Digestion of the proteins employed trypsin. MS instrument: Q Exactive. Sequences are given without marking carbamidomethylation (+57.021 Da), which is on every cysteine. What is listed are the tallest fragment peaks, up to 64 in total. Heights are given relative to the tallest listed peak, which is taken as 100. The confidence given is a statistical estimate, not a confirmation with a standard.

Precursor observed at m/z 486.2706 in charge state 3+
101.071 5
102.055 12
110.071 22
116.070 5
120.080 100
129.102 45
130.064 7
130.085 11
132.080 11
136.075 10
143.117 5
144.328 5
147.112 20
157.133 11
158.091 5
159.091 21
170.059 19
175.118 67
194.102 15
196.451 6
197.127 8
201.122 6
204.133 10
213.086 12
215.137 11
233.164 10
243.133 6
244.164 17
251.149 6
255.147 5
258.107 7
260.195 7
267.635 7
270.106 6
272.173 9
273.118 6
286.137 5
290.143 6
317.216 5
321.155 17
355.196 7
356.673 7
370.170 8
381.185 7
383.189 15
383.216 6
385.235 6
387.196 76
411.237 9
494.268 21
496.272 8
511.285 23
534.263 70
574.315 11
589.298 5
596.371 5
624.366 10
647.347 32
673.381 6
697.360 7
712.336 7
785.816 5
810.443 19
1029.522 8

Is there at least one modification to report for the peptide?
No reportable modification.

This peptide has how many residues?
12 amino acid residues.

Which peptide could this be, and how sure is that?
WLKPDGLIFPDR (very high, 99%)

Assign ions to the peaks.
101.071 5 ?
102.055 12 ?
110.071 22 ?
116.070 5 ?
120.080 100 immonium F
129.102 45 ?
130.064 7 ?
130.085 11 ?
132.080 11 ?
136.075 10 ?
143.117 5 ?
144.328 5 ?
147.112 20 ?
157.133 11 ?
158.091 5 y1-NH3
159.091 21 immonium W
170.059 19 ?
175.118 67 y1
194.102 15 y3^2
196.451 6 ?
197.127 8 ?
201.122 6 ?
204.133 10 ?
213.086 12 int. PD
215.137 11 ?
233.164 10 ?
243.133 6 ?
244.164 17 ?
251.149 6 ?
255.147 5 ?
258.107 7 ?
260.195 7 ?
267.635 7 y4^2
270.106 6 int. PDG
272.173 9 a2
273.118 6 y2-NH3
286.137 5 int. DGL
290.143 6 y2
317.216 5 ?
321.155 17 ?
355.196 7 ?
356.673 7 ?
370.170 8 y3-NH3
381.185 7 ?
383.189 15 int. PDGL
383.216 6 ?
385.235 6 ?
387.196 76 y3
411.237 9 b3-NH3
494.268 21 ?
496.272 8 int. PDGLI
511.285 23 ?
534.263 70 y4
574.315 11 ?
589.298 5 ?
596.371 5 ?
624.366 10 ?
647.347 32 y5
673.381 6 ?
697.360 7 b6
712.336 7 ?
785.816 5 ?
810.443 19 b7
1029.522 8 y9

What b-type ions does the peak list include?
b6 and b7.